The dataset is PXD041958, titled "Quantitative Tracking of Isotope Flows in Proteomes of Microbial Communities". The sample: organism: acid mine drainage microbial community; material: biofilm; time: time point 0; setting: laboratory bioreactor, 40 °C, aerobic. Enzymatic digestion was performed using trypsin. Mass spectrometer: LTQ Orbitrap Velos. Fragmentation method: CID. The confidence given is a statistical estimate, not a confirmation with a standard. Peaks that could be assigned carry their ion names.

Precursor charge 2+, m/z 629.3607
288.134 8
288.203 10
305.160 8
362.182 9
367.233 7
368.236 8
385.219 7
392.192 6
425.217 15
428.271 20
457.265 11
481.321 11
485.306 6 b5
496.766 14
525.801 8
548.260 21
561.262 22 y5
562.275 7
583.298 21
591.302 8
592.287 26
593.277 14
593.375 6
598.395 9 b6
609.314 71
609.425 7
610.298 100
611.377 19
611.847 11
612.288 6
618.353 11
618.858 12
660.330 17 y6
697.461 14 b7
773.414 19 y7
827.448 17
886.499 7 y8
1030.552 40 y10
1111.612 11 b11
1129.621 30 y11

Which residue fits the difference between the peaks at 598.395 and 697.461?
The peaks are 99.066 apart, matching valine (V) with residue mass 99.068.

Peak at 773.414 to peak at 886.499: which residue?
For a gap of 113.085, the match is leucine or isoleucine (L/I), with residue mass 113.084.

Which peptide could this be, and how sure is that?
1. KVGSLLVNQGDK (prob. 0.99)

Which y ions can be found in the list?
y5, y6, y7, y8, y10 and y11.

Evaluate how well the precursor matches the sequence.
Error in ppm: -1.6 (calculated m/z 629.3617).